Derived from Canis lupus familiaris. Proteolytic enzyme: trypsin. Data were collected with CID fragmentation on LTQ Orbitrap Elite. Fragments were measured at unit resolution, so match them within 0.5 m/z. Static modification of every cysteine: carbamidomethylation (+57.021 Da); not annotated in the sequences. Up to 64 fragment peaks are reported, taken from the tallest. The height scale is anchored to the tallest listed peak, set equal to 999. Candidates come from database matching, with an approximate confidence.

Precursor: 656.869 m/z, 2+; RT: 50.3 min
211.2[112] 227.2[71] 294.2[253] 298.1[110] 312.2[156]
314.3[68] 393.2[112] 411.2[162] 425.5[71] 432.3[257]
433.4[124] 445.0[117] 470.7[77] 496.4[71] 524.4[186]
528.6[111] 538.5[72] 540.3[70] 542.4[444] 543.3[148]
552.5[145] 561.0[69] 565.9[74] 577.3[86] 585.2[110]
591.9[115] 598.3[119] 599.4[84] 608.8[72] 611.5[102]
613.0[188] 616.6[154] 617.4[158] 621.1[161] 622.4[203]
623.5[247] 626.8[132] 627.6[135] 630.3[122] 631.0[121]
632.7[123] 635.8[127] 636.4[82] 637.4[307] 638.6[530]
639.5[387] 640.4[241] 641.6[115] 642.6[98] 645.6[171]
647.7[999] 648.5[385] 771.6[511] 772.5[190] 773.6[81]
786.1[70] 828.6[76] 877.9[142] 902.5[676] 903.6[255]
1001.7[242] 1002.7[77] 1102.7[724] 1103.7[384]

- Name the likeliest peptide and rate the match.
  PITVMIPEAVSR (0.99)

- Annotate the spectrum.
    647.7 p-H2O++
  1102.7 y10
  902.5 y8
  771.6 y7
  542.4 b5
  1103.7 y10 iso1
  637.4 b6-H2O
  432.3 y4
  903.6 y8 iso1
  294.2 b3-H2O
  1001.7 y9
  772.5 y7 iso1
  524.4 b5-H2O
  411.2 b4
  312.2 b3
  543.3 b5 iso1
  211.2 b2
  393.2 b4-H2O
  1002.7 y9 iso1

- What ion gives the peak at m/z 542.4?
  m/z 542.4 is b5: the first 5 residues (PITVM), charge 1+.

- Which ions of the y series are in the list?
  y4, y7, y8, y9 and y10.

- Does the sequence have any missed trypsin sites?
  No missed cleavages.